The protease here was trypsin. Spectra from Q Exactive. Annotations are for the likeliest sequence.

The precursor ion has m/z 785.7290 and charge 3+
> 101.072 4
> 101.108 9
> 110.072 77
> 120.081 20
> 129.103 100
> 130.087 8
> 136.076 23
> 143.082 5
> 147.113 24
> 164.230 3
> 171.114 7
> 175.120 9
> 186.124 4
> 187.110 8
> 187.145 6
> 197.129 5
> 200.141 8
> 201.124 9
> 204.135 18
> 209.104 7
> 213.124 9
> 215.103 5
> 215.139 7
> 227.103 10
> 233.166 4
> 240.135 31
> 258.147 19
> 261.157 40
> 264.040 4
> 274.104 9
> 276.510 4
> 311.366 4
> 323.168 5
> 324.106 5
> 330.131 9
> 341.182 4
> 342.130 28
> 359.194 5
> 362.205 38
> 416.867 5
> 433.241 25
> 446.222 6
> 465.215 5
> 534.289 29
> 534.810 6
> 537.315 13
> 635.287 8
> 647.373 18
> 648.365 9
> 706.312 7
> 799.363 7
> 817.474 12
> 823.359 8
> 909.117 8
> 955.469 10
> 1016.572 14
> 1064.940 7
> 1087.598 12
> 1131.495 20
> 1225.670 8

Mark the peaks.
y1 at 147.113, y2 at 204.135, y3 at 261.157, y4 at 362.205, y5 at 433.241, y6 at 534.289, y7 at 647.373, y9 at 817.474, y11 at 1016.572, y12 at 1087.598, y20 2+ at 955.469, b2 at 258.147, b3 at 359.194, b4 at 446.222, b11 at 1131.495, y1-H2O at 129.103, y1-NH3 at 130.087, y2-H2O at 186.124, y2-NH3 at 187.110, b2-H2O at 240.135, b3-H2O at 341.182, b4-NH3 2+ at 215.103, a1 at 101.108, AA internal at 143.082, GI internal at 171.114, LT-CO internal at 187.145, LT-H2O internal at 197.129, HA internal at 209.104, LT internal at 215.139, PE internal at 227.103, PED internal at 342.130, Q immonium at 101.072, H immonium at 110.072

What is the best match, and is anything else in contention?
KETSPEDVGGMHAAQGILTATGGK - 99%

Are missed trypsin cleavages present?
Yes, 1; the enzyme did not cut after K1.

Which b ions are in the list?
b2, b3, b4 and b11.

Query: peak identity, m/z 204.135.
Ion y2 is the peak at m/z 204.135: the last 2 residues (GK), charge 1+.